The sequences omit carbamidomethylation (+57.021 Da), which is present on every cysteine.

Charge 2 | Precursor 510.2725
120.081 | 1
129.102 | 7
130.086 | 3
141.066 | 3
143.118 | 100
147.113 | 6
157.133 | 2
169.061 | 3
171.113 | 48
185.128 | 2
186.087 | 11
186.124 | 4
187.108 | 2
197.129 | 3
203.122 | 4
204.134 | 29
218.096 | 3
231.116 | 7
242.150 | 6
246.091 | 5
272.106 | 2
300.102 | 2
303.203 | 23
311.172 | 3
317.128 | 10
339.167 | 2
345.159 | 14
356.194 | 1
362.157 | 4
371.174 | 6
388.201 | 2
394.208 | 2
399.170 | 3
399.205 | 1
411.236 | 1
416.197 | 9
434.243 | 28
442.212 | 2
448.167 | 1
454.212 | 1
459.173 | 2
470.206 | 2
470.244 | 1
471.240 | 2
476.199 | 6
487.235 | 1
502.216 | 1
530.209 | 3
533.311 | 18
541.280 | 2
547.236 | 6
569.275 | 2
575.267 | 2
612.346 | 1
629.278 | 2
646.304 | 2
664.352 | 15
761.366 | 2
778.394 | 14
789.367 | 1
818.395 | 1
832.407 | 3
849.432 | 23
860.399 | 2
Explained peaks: y1 = 147.113; y2 = 204.134; y3 = 303.203; y4 = 434.243; y5 = 533.311; y6 = 664.352; y7 = 778.394; y8 = 849.432; b2 = 171.113; b3 = 242.150; b4 = 356.194; b5 = 487.235; y1-H2O = 129.102; y1-NH3 = 130.086; y2-H2O = 186.124; y2-NH3 = 187.108; y7-NH3 = 761.366; y8-NH3 = 832.407; b4-NH3 = 339.167; b5-NH3 = 470.206; b6-NH3 = 569.275; a2 = 143.118; int LA-CO = 157.133; int LA = 185.128; int AN = 186.087; int MV-CO = 203.122; int NM-CO = 218.096; int MV = 231.116; int NM = 246.091; int ANM = 317.128; int NMV = 345.159; int MVM = 362.157; int ANMV = 416.197; int NMVM = 476.199
Leading candidate: GLANMVMVGK
Reliability: high, 99%
Competing matches: -
Formula: C43H78N12O12S2
Calculated mass: 1018.5304 Da
Precursor error: +0.1 ppm
Share of listed intensity explained: 86%
Cleavages seen: 8 of 9
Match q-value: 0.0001
Protein's organism: Dehalobacter restrictus
Measured neutral mass: 1018.530 Da
Order not shown by the fragments: G1-L2

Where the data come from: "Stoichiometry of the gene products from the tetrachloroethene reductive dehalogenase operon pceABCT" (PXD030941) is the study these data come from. Sample from Dehalobacter restrictus. Digestion was done with trypsin. Mass spectrometer: Orbitrap Exploris 480. Fragmentation method: HCD.